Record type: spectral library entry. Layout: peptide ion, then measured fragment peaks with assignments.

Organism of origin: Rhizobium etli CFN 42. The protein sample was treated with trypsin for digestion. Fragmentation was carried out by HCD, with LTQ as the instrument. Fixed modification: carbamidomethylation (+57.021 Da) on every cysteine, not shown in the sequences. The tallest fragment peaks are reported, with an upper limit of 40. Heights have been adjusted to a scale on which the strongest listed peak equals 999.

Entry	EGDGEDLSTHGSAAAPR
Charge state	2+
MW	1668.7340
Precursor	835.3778
m/z | INTENSITY | assignment
175.120 | 85 | y1
178.264 | 999 | 
255.146 | 24 | y2-NH3
272.173 | 102 | y2
284.089 | 25 | b3-H2O
302.099 | 30 | b3
343.211 | 59 | y3
383.702 | 26 | y8^2
414.248 | 57 | y4
434.227 | 22 | y9^2
470.153 | 37 | b5-H2O
477.746 | 33 | y10^2
485.287 | 25 | y5
534.286 | 83 | y11^2
567.173 | 33 | 
572.319 | 70 | y6
585.180 | 77 | b6-H2O
591.798 | 66 | y12^2
612.283 | 20 | 
629.338 | 248 | y7
684.830 | 138 | y14^2
688.292 | 26 | 
742.349 | 27 | y15^2
766.399 | 221 | y8
770.859 | 31 | y16^2
771.349 | 30 | 
808.860 | 30 | 
817.367 | 56 | 
817.464 | 78 | 
818.501 | 43 | 
826.373 | 328 | prec-H2O^2
867.445 | 217 | y9
913.569 | 34 | 
954.479 | 360 | y10
1023.410 | 24 | b10-H2O
1041.418 | 28 | b10
1067.559 | 122 | y11
1182.594 | 125 | y12
1380.577 | 22 | b15-H2O
1398.578 | 26 | b15
Probability: 99%

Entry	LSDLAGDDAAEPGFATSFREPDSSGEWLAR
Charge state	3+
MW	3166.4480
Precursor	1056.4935
m/z | INTENSITY | assignment
129.111 | 126 | 
175.120 | 115 | y1
178.263 | 159 | 
185.130 | 67 | int LA
201.124 | 109 | b2
229.119 | 52 | int DL
235.120 | 68 | 
298.141 | 228 | b3-H2O
316.152 | 652 | b3
342.168 | 66 | 
359.122 | 52 | int AGDD
369.179 | 60 | int AAEP
373.221 | 49 | 
387.189 | 292 | int SDLA
401.241 | 167 | a4
429.237 | 75 | b4
455.251 | 57 | 
472.279 | 70 | a5
500.273 | 88 | b5
545.323 | 105 | y4
869.416 | 68 | y15^2
904.936 | 88 | y16^2
905.449 | 407 | y8
1006.985 | 54 | y18^2
1046.995 | 89 | y19-NH3^2
1111.028 | 55 | y20-H2O^2
1117.533 | 111 | y10
1120.031 | 308 | y20^2
1155.549 | 467 | y21^2
1191.067 | 471 | y22^2
1194.594 | 168 | 
1205.562 | 62 | 
1248.582 | 361 | y23^2
1293.663 | 57 | 
1306.094 | 202 | y24^2
1325.594 | 108 | y25-H2O^2
1334.606 | 999 | y25^2
1354.632 | 56 | 
1370.126 | 496 | y26^2
1427.181 | 52 | 
Probability: 99%